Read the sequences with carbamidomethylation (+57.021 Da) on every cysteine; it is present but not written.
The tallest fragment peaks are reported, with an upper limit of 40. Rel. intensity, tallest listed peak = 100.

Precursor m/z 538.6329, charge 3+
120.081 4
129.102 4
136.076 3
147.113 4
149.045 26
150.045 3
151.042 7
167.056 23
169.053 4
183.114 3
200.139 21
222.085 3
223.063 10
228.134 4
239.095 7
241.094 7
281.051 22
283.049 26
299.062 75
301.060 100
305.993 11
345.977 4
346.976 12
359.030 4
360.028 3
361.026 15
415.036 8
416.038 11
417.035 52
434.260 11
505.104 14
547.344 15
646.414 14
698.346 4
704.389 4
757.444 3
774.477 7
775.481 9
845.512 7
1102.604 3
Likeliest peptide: NIGNIGEAAQVLSTVK (almost certain)
Calculated mass: 1612.8784 Da; Matched intensity: 17%; Bond coverage: 9 of 15; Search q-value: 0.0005; Protein: Membrane protein (CD630_34580, Q180V6); Location: 168-183; Precursor neutral mass: 1612.877 Da
Fragment annotation:
- y1-H2O, 129.102
- y1, 147.113
- a2, 200.139
- b2, 228.134
- y4, 434.260
- y5, 547.344
- y6, 646.414
- b7, 698.346
- y7-NH3, 757.444
- y7, 774.477
- y8, 845.512
- y11, 1102.604

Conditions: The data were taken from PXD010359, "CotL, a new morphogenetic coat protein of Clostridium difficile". The sample was prepared from Clostridioides difficile 630. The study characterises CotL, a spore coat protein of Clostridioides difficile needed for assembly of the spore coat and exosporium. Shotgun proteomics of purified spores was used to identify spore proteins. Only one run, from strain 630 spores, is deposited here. The sample: strain: 630; material: spores; extract: total spore proteins, urea 8 M. enzyme=trypsin. Which instrument and fragmentation? Q Exactive HF and HCD.